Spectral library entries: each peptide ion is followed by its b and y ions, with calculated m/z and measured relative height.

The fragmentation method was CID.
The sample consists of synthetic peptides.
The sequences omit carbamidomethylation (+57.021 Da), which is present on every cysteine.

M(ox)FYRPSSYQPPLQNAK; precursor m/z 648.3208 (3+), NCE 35
218.150:2[y2] 287.171:2[y5++] 295.111:16[b2] 307.641:1[b4++] 332.193:9[y3] 335.698:32[y6++] 356.168:2[b5++] 384.224:341[y7++]
399.684:3[b6++] 443.200:10[b7++] 448.253:22[y8++] 458.174:12[b3] 460.251:15[y4] 524.732:84[b8++] 529.785:4[y9++] 573.301:15[y10++]
573.336:15[y5] 588.761:1000[b9++] 614.276:37[b4] 637.287:95[b10++] 665.344:16[y12++] 670.388:120[y6] 685.814:4[b11++] 711.328:2[b5]
742.356:6[b12++] 743.394:19[y13++] 767.441:693[y7] 798.360:10[b6] 806.385:10[b13++] 824.926:72[y14++] 863.406:6[b14++] 885.392:27[b7]
895.500:17[y8] 898.460:21[y15++] 898.925:21[b15++] 1048.456:59[b8] 1058.563:1[y9] 1145.595:1[y10] 1176.514:146[b9]

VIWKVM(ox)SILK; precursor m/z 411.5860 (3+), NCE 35
147.113:14[y1] 187.144:8[y3++] 213.160:930[b2] 230.660:1[y4++] 260.197:9[y2] 304.178:6[y5++] 313.705:10[b5++] 373.281:11[y3]
387.223:16[b6++] 399.239:26[b3] 417.760:51[y7++] 430.739:2[b7++] 460.313:31[y4] 487.281:22[b8++] 527.334:3[b4] 543.823:23[b9++]
567.341:1000[y9++] 607.348:26[y5] 626.402:4[b5] 706.417:103[y6] 773.438:2[b6] 834.512:8[y7] 973.554:6[b8] 1020.591:1[y8]

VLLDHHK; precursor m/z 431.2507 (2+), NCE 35
147.113:92[y1] 213.160:270[b2] 284.172:140[y2] 325.174:179[y5++] 326.244:32[b3] 358.198:99[b6++] 381.716:72[y6++] 421.231:1000[y3]
536.258:221[y4] 578.330:63[b5] 649.342:573[y5] 715.389:84[b6] 762.426:56[y6]

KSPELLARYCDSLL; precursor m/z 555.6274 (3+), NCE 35
157.097:1[b3++] 216.134:3[b2] 245.186:27[y2] 278.160:2[b5++] 313.187:8[b3] 332.218:24[y3] 334.703:5[b6++] 370.221:7[b7++]
442.230:66[b4] 447.245:25[y4] 448.272:39[b8++] 529.803:45[b9++] 607.276:8[y5] 609.819:38[b10++] 612.326:23[y10++] 667.332:151[b11++]
668.398:58[b6] 676.848:14[y11++] 710.848:232[b12++] 725.374:54[y12++] 739.435:30[b7] 767.390:1000[b13++] 770.339:13[y6] 895.536:3[b8]
926.440:8[y7] 997.477:8[y8] 1110.561:1[y9] 1218.630:1[b10] 1333.657:1[b11] 1352.688:1[y11]

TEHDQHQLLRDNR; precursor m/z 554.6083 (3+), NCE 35
175.119:11[y1] 184.582:1[b3++] 231.098:19[b2] 242.095:1[b4++] 280.649:2[y4++] 289.162:389[y2] 306.125:8[b5++] 337.191:4[y5++]
368.156:41[b3] 393.733:18[y6++] 404.189:7[y3] 438.683:7[b7++] 457.762:38[y7++] 483.183:56[b4] 495.225:6[b8++] 526.291:84[y8++]
560.290:7[y4] 590.321:209[y9++] 611.242:20[b5] 629.818:15[b10++] 647.834:435[y10++] 673.374:3[y5] 687.331:1000[b11++] 716.364:278[y11++]
744.353:17[b12++] 748.301:15[b6] 780.885:10[y12++] 786.458:6[y6] 876.359:8[b7] 914.517:1[y7] 989.444:5[b8] 1051.576:1[y8]
1102.528:6[b9] 1258.629:1[b10]

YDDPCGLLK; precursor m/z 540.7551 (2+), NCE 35
215.655:3[y4++] 260.197:85[y2] 279.098:375[b2] 344.197:31[y6++] 373.281:17[y3] 394.124:454[b3] 401.710:129[y7++] 430.302:69[y4]
459.223:5[y8++] 491.177:26[b4] 590.333:45[y5] 651.208:43[b5] 687.386:760[y6] 708.229:13[b6] 802.413:1000[y7] 821.313:145[b7]
917.440:161[y8] 934.398:158[b8]